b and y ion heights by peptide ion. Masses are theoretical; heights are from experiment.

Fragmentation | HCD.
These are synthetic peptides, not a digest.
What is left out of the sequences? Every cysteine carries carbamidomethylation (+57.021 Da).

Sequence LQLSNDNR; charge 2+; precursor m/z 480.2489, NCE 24
175.119 8 y1
242.150 563 b2
289.162 89 y2
303.136 10 y5++
355.234 65 b3
359.678 18 y6++
404.189 19 y3
423.707 68 y7++
442.266 7 b4
518.232 55 y4
605.264 340 y5
671.336 10 b6
718.348 999 y6
846.406 40 y7

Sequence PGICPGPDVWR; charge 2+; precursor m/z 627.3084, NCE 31
155.081 363 b2
175.119 168 y1
268.166 257 b3
361.198 30 y2
413.714 62 y7++
428.196 240 b4
460.267 142 y3
493.729 123 y8++
578.782 25 y10++
672.346 34 y5
729.368 149 y6
826.421 999 y7
986.451 267 y8
1099.535 34 y9
1156.557 131 y10

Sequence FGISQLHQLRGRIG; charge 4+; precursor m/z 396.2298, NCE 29
189.123 10 y2
205.097 32 b2
312.854 11 y8+++
318.181 5 b3
336.219 13 y6++
350.549 11 y9+++
393.235 9 y10+++
400.248 52 y7++
402.246 12 y4
422.246 163 y11+++
459.941 31 y12+++
468.778 262 y8++
478.948 77 y13+++
525.320 241 y9++
589.349 164 y10++
632.865 999 y11++

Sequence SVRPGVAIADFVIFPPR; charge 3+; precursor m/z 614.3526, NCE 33
175.119 130 y1
185.116 27 y3++
187.108 11 b2
258.650 25 y4++
272.172 66 y2
334.198 61 b7++
343.209 68 b3
369.224 624 y3
390.740 148 b8++
426.259 62 b9++
438.261 19 y7++
483.772 105 b10++
516.293 810 y4
557.306 129 b11++
596.352 112 b6
606.840 40 b12++
629.377 999 y5
663.382 8 b13++
667.389 476 b7
728.445 307 y6
780.473 194 b8
851.510 78 b9
875.514 96 y7
877.509 17 y16++
966.537 699 b10
990.541 124 y8
1061.578 79 y9
1113.605 282 b11
1212.674 161 b12
1325.758 23 b13

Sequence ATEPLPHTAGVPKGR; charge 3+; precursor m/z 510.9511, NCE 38
173.092 184 b2
175.119 126 y1
229.148 155 y4++
232.140 89 y2
307.193 11 y6++
342.711 10 y7++
360.235 104 y3
393.235 31 y8++
457.288 629 y4
461.764 323 y9++
510.291 513 y10++
556.357 37 y5
566.833 32 y11++
613.378 333 y6
615.359 71 y12++
684.415 543 y7
785.463 999 y8
922.522 206 y9
1019.574 349 y10
1132.659 17 y11

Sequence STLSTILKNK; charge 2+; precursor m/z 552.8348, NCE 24
147.113 99 y1
189.087 342 b2
261.156 233 y2
302.171 117 b3
358.737 23 y6++
389.203 119 b4
389.251 195 y3
402.253 136 y7++
458.795 920 y8++
490.251 39 b5
502.335 312 y4
509.319 199 y9++
603.335 104 b6
615.419 245 y5
716.466 391 y6
803.499 999 y7
844.514 41 b8
916.583 480 y8
958.557 111 b9